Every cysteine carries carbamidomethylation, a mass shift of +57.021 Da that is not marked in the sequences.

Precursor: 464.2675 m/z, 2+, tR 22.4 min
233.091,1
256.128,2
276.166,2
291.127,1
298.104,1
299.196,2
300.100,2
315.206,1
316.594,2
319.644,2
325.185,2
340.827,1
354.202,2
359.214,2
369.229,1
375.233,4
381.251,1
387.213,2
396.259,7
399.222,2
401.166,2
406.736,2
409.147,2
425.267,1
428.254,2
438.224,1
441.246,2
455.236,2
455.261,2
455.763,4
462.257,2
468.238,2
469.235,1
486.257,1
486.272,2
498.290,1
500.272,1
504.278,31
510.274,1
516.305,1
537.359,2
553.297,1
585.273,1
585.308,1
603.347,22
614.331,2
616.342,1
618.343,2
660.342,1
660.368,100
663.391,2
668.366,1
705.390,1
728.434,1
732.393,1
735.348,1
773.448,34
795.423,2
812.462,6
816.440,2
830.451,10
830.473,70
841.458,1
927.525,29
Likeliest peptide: PGIGVEVTR
Assignment confidence: 99%
Elemental formula: C40H70N12O13
Theoretical neutral mass: 926.5185 Da
Intensity explained: 77%
Bonds covered: 7 of 8
Protein match: Aldehyde dehydrogenase family protein (BruAb1_0205, Q57FH0)
Residues whose order the peaks leave open: T8-R9
Matched peaks:
y2	276.166
b4	325.185
y3	375.233
IGVE internal	399.222
y8-18(2+)	406.736
prec-18(2+)	455.261
y4-18	486.272
y4	504.278
b6	553.297
y5	603.347
y6	660.368
y7	773.448
y8-18	812.462
y8	830.473
prec	927.525

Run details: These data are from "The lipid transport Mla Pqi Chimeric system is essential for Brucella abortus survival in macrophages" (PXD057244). The sample was prepared from Brucella abortus. Experimental condition: material: cell lysate; extract: Strep-tag affinity pull-down of MpcA (MagStrep XT beads). The proteins had been digested by trypsin. Instrument = timsTOF Pro.